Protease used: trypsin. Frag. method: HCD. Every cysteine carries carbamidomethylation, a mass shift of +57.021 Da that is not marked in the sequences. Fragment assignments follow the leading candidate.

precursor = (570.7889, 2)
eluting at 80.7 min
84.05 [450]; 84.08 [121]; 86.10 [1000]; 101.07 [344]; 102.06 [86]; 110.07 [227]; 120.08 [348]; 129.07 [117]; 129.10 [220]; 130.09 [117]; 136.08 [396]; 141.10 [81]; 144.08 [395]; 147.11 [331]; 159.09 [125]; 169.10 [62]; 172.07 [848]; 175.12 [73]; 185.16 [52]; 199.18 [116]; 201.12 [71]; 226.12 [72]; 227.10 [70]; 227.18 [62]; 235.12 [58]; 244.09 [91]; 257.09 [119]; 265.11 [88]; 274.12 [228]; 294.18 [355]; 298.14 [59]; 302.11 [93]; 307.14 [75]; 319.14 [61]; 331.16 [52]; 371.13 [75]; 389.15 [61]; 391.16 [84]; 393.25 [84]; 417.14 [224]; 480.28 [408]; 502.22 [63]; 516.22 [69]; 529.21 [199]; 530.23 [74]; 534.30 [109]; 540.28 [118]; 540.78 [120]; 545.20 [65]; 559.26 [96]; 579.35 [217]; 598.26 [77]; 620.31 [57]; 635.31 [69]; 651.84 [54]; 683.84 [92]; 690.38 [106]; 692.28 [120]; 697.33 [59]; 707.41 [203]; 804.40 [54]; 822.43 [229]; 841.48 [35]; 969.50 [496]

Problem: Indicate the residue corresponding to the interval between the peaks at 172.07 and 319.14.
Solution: The gap is 147.07, which matches phenylalanine (F), residue mass 147.07.

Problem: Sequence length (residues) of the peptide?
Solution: Residues: 9.

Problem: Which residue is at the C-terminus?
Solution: Lysine, i.e. K.

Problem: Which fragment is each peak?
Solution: y1 +K 147.11, y2 +F 294.18, y3 +V 393.25, y4 +S 480.28, y5 +V 579.35, y6 +Q 707.41, y7 +D 822.43, y8 +F 969.50, b1 +(carb)-Q 172.07, b2 +F 319.14, y1-H2O 129.10, y1-NH3 130.09, y6-NH3 690.38, b2-NH3 302.11, b3-NH3 417.14, b4-NH3 545.20, a1 144.08, internal DQ 244.09, internal FDQ 391.16, immonium Q-NH3 84.05, immonium K-NH3 84.08, immonium Q 101.07, immonium F 120.08

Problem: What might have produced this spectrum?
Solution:
- (carb)-QFDQVSVFK (99%)

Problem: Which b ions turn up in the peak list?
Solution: b1 and b2.

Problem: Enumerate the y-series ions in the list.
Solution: y1, y2, y3, y4, y5, y6, y7 and y8.